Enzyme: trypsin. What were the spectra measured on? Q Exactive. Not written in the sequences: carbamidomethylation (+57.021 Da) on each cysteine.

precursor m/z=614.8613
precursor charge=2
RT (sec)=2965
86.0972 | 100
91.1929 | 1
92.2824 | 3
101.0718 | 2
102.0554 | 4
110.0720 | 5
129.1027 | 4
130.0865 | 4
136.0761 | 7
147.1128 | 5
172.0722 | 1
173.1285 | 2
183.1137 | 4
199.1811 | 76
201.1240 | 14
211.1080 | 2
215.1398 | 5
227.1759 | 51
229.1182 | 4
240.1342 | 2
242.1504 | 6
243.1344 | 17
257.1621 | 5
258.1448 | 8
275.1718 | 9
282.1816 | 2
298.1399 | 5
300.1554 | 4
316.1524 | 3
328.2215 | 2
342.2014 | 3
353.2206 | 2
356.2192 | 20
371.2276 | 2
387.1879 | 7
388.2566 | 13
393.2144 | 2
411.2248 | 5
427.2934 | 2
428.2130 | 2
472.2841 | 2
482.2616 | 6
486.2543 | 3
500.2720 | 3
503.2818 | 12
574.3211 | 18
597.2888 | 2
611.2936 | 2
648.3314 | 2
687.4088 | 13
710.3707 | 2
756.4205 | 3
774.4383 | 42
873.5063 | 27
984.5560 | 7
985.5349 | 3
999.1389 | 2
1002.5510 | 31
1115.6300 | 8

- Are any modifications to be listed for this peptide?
  No, there is none to report.

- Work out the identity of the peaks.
  147.11 y1, 275.17 y2, 388.26 y3, 503.28 y4, 574.32 y5, 687.41 y6, 774.44 y7, 873.51 y8, 1002.55 y9, 1115.63 y10, 227.18 b2, 356.22 b3, 129.10 y1-H2O, 130.09 y1-NH3, 257.16 y2-H2O, 258.14 y2-NH3, 371.23 y3-NH3, 486.25 y4-NH3, 756.42 y7-H2O, 199.18 a2, 328.22 a3, 173.13 int SL-CO, 183.11 int SL-H2O, 201.12 int SL, 211.11 int EV-H2O, 215.14 int LE-CO, 229.12 int EV, 242.15 int LQ, 243.13 int LE, 298.14 int EVS-H2O, 300.16 int LAD, 316.15 int EVS, 342.20 int LEV, 387.19 int SLAD, 428.21 int ADLQ, 86.10 immonium L/I, 101.07 immonium Q, 102.06 immonium E

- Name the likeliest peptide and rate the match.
  ILEVSLADLQK (99%)

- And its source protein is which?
  Small ribosomal subunit protein eS1 (RPS1, A0A2H3HJP7, Gibberella zeae), residues 65 to 75.

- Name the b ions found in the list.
  b2 and b3.